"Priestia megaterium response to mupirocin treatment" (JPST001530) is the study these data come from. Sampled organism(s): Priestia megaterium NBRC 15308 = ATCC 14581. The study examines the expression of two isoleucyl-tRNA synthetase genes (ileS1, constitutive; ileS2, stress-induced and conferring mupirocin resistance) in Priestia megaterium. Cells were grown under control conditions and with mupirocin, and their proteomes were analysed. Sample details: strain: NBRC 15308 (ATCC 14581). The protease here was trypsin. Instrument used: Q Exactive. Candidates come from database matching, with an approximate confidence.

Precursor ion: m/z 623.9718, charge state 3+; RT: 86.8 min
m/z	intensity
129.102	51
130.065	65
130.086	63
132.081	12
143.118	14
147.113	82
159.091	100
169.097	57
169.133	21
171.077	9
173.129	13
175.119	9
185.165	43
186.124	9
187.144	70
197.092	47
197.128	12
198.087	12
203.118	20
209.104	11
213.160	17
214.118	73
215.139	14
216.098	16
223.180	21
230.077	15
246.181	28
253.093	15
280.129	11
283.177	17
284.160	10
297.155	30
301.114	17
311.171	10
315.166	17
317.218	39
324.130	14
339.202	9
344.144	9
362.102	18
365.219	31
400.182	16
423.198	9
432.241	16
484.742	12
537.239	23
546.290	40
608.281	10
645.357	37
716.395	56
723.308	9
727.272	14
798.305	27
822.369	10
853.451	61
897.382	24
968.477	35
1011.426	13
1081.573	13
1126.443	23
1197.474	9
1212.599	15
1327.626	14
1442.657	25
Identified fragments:
- 147.113: y1
- 246.181: y2
- 317.218: y3
- 432.241: y4
- 546.290: y5
- 645.357: y6
- 716.395: y7
- 853.451: y8
- 968.477: y9
- 484.742: y9(2+)
- 1081.573: y10
- 1212.599: y11
- 1327.626: y12
- 1442.657: y13
- 214.118: b2
- 315.166: b3
- 129.102: y1-H2O
- 130.086: y1-NH3
- 197.092: b2-NH3
- 297.155: b3-H2O
- 186.124: a2
- 187.144: internal TI-CO
- 197.128: internal TI-H2O
- 198.087: internal NT-H2O
- 209.104: internal HA
- 215.139: internal TI
- 216.098: internal NT
- 230.077: internal ND
- 253.093: internal DH
- 301.114: internal NDA
- 324.130: internal DHA
- 344.144: internal IDD
- 362.102: internal DDM
- 400.182: internal AVND
- 423.198: internal DHAV
Proposed peptides: {"VNTIDDMLDHAVNDAVK": "confident, 99%"}
Error: -0.1 ppm
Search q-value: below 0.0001
Order taken from the database: V1-N2